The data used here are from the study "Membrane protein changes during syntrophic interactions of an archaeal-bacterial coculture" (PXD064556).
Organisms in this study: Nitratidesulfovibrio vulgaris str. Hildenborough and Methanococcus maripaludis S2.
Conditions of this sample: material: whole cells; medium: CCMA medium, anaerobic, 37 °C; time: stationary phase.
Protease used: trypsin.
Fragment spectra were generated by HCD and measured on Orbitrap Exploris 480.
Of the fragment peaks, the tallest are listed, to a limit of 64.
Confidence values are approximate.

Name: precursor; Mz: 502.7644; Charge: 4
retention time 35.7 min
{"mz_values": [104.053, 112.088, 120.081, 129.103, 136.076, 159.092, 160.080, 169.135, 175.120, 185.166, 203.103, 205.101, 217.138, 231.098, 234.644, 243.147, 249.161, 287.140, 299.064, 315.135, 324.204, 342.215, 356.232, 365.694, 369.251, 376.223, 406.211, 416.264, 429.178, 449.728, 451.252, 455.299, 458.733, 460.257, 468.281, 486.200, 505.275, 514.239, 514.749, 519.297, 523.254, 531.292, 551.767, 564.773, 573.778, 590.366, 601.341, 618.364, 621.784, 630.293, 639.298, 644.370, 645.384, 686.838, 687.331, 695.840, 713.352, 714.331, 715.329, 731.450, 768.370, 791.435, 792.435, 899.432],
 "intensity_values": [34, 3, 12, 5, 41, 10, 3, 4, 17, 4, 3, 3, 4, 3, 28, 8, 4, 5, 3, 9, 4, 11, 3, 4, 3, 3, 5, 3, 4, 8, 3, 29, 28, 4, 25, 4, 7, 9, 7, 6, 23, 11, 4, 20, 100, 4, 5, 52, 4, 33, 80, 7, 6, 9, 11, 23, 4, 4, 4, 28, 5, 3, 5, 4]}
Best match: NKVIYLMTEWFDHRR [99%]
Monoisotopic mass: 2007.0149 Da; Precursor mass error: +6.8 ppm; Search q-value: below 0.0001; Protein: CTP synthase (pyrG, Q72BL2); Protein positions: 412-426; Organism: Nitratidesulfovibrio vulgaris
Peak assignments: y1 = 175.120; y3 = 468.281; y3^2+ = 234.644; y5^2+ = 365.694; y6^2+ = 458.733; y7^2+ = 523.254; y8^2+ = 573.778; y9^2+ = 639.298; y10^2+ = 695.840; b2 = 243.147; b3 = 342.215; b4 = 455.299; b5 = 618.364; b6 = 731.450; y3-NH3 = 451.252; y6-NH3 = 899.432; y6-H2O^2+ = 449.728; y8-H2O^2+ = 564.773; y9-H2O^2+ = 630.293; y10-H2O^2+ = 686.838; y10-NH3^2+ = 687.331; y11-H2O^2+ = 768.370; b3-H2O = 324.204; b5-NH3 = 601.341; a5 = 590.366; internal TE-CO = 203.103; internal TE = 231.098; internal VIY = 376.223; imm. M = 104.053; imm. R-NH3 = 112.088; imm. F = 120.081; imm. Y = 136.076; imm. W = 159.092